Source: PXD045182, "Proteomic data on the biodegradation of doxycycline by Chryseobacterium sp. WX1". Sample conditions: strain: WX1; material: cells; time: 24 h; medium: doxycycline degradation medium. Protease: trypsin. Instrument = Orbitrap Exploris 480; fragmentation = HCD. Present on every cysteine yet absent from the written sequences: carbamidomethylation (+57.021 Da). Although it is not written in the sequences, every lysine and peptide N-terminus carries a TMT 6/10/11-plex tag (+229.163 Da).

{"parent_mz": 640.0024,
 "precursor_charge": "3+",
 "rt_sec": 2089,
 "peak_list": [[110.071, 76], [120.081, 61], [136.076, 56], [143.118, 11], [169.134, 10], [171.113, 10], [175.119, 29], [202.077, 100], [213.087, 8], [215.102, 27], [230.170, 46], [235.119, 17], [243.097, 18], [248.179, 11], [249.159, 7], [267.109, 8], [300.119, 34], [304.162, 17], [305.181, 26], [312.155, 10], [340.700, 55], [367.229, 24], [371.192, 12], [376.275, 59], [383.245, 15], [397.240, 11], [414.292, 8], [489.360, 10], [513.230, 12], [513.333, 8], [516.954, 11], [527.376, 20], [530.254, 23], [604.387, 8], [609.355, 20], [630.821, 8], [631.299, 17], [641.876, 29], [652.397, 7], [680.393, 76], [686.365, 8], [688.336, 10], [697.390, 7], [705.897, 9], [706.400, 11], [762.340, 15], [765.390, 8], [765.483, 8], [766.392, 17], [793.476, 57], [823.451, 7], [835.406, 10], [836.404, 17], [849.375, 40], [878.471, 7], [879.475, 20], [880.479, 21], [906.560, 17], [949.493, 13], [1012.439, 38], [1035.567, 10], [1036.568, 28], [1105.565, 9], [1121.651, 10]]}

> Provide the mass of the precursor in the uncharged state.
Computed: 1916.985 Da. Method: (m/z − 1.00728) × 3.

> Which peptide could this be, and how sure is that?
HIEAIIYSMTPEER
Confidence in the match: confident
Lower-ranked matches: none found

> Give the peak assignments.
m/z 110.07: immonium H
m/z 136.08: immonium Y
m/z 175.12: y1
m/z 230.17: tag ion
m/z 304.16: y2
m/z 305.18: b3²⁺
m/z 340.70: b4²⁺
m/z 367.23: b1
m/z 397.24: b5²⁺
m/z 513.23: y4-NH3
m/z 530.25: y4
m/z 609.36: b3
m/z 631.30: y5
m/z 652.40: a4
m/z 680.39: b4
m/z 762.34: y6
m/z 765.48: a5
m/z 793.48: b5
m/z 849.38: y7
m/z 906.56: b6
m/z 1012.44: y8

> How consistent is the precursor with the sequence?
With a calculated m/z of 640.0029, the error comes to -0.8 ppm.

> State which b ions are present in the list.
b1, b3, b4, b5 and b6.